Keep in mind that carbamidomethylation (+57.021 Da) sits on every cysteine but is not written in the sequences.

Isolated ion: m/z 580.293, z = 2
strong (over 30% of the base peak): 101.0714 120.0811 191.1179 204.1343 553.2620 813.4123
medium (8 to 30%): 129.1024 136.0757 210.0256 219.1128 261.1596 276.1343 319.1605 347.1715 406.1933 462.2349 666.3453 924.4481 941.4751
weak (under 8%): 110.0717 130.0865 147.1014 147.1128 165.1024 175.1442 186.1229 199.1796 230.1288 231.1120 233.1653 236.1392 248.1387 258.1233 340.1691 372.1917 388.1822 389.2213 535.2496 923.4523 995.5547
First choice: AFQFLFSDGK
Chance of being right: 0.99
Lower-ranked matches: none close
Mods: none
Chemical formula: C56H78N12O15
Calculated mass: 1158.5710 Da
Neutral mass: 1158.571 Da
Fragment assignments: Q immonium at 101.0714; F immonium at 120.0811; y1-H2O at 129.1024; y1-NH3 at 130.0865; y1 at 147.1128; y2-H2O at 186.1229; a2 at 191.1179; y2 at 204.1343; b2 at 219.1128; internal FL-CO at 233.1653; internal FQ-CO at 248.1387; internal FL at 261.1596; internal FQ at 276.1343; y3 at 319.1605; b3 at 347.1715; y4-H2O at 388.1822; internal QFL at 389.2213; y4 at 406.1933; y8-H2O 2+ at 462.2349; y5-H2O at 535.2496; y5 at 553.2620; y6 at 666.3453; y7 at 813.4123; y8-NH3 at 924.4481; y8 at 941.4751

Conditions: The protein sample was treated with trypsin for digestion. Fragmentation by HCD; spectra measured on Q Exactive HF.